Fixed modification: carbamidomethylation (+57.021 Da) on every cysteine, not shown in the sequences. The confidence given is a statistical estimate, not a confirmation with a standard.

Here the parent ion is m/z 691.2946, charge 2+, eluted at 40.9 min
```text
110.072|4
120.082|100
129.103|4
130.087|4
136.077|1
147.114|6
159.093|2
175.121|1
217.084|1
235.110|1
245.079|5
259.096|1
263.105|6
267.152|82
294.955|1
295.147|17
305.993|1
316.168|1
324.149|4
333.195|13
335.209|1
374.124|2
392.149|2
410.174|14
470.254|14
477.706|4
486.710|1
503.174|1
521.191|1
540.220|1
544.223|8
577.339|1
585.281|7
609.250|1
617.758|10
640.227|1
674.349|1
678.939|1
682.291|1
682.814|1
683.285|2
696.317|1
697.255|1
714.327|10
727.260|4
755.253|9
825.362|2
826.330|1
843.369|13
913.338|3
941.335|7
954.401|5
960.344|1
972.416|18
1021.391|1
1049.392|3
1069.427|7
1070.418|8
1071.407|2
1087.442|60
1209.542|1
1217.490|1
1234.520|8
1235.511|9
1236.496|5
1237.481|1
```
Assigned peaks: 147.11 y1 +K, 333.20 y2 +W, 470.25 y3 +H, 585.28 y4 +D, 714.33 y5 +E, 843.37 y6 +E, 972.42 y7 +E, 486.71 y7²⁺, 1087.44 y8 +D, 544.22 y8²⁺, 1234.52 y9 +F, 617.76 y9²⁺, 295.15 b2 +FF, 410.17 b3 +D, 1049.39 b8, 129.10 y1-H2O, 130.09 y1-NH3, 316.17 y2-NH3, 696.32 y5-H2O, 825.36 y6-H2O, 954.40 y7-H2O, 477.71 y7-H2O²⁺, 1069.43 y8-H2O, 1070.42 y8-NH3, 1217.49 y9-NH3, 609.25 y9-NH3²⁺, 267.15 a2, 1021.39 a8, 682.29 p-H2O²⁺, 217.08 int(DE-CO), 235.11 int(FD-CO), 245.08 int(DE), 259.10 int(EE), 263.11 int(FD), 324.15 int(HW), 374.12 int(DEE), 392.15 int(FDE), 521.19 int(FDEE), 110.07 imm H, 120.08 imm F, 159.09 imm W
Likeliest peptide: FFDEEEDHWK (confidence 0.99)
Mods: none | Formula: C64H80N14O21 | Theoretical neutral mass: 1380.5622 Da | Mass error: +9.0 ppm | Backbone bonds with an ion: 9 of 9 | Protein's organism: Homo sapiens | Order taken from the database: none

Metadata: The analysed material came from Homo sapiens. Peptides were fragmented with HCD.